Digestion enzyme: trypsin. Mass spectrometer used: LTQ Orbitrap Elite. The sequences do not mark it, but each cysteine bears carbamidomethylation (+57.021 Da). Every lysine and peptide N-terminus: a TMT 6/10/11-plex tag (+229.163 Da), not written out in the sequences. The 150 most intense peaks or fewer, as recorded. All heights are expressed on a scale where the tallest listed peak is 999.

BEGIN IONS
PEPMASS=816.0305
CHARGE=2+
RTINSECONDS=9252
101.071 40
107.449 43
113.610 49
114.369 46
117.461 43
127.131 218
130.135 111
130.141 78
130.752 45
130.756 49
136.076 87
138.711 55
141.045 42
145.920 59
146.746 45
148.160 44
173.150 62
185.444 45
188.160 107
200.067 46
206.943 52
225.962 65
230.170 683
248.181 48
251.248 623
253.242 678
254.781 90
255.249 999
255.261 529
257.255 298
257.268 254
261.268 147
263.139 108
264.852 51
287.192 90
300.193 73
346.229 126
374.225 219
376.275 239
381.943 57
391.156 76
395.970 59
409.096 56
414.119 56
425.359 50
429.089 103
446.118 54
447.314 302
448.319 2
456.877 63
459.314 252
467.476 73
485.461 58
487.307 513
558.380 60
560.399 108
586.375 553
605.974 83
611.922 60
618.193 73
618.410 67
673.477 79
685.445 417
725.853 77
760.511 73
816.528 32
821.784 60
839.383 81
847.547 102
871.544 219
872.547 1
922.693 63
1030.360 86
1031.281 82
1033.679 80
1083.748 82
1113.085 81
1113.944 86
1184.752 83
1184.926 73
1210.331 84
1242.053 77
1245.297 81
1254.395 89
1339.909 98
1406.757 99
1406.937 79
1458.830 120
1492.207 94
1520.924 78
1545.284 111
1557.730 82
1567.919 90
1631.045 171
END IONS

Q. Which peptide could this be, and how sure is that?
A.
  GSLVVVSSLLAK (confidence 99%)

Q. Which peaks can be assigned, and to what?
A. 127.131 reporter ion, 130.135 reporter ion, 130.141 reporter ion, 230.170 tag ion, 287.192 b1, 300.193 int. SLV, 346.229 a2, 374.225 b2, 376.275 y1, 447.314 y2, 448.319 y2 isotope, 459.314 a3, 487.307 b3, 558.380 a4, 560.399 y3, 586.375 b4, 673.477 y4, 685.445 b5, 760.511 y5, 847.547 y6, 871.544 b7, 872.547 b7 isotope, 1184.752 b10, 1631.045 prec

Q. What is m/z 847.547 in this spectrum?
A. The peak at m/z 847.547 belongs to y6, i.e. the last 6 residues (SSLLAK), charge 1+.

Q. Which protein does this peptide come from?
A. Hydroxysteroid (11-beta) dehydrogenase 1-like a (A0A3Q2EB23), residues 162 to 173.

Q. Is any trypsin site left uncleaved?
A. No missed cleavages.